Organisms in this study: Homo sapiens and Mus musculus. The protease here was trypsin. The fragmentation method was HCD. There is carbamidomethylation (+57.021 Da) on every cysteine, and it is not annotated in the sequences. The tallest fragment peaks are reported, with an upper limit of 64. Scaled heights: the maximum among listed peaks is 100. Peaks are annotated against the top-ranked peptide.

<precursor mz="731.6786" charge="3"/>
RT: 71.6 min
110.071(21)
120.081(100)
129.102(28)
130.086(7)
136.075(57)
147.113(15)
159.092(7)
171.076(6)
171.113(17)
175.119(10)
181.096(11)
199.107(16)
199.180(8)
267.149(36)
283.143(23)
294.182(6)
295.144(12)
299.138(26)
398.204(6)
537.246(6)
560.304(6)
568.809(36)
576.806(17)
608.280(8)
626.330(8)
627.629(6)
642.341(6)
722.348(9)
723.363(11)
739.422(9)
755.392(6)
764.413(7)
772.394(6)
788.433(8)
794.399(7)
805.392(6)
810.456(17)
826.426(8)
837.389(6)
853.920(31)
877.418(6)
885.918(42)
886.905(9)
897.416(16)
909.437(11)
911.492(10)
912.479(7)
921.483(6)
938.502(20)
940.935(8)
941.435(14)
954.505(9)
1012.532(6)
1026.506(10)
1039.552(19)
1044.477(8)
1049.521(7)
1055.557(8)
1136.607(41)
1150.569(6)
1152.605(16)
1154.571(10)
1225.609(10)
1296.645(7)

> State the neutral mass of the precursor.
Multiplying (m/z − 1.00728) by 3 gives a neutral mass of 2192.014 Da.

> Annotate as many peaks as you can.
120.081 immonium F; 129.102 y1-H2O; 130.086 y1-NH3; 147.113 y1; 159.092 immonium W; 267.149 a2; 295.144 b2; 722.348 y11²⁺; 764.413 y5; 805.392 y13-CH4SO²⁺; 837.389 y13²⁺; 853.920 y14-CH4SO²⁺; 885.918 y14²⁺; 911.492 y6; 940.935 y15-H2O²⁺; 941.435 y15-NH3²⁺; 1026.506 y7; 1154.571 y8; 1225.609 y9; 1296.645 y10

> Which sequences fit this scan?
1. FFQPTEM(+15.99)AAQDFFQRWK (prob. 98%)

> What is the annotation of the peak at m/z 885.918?
The peak at m/z 885.918 comes from y14²⁺, that is, the last 14 residues (PTEMAAQDFFQRWK), charge 2+.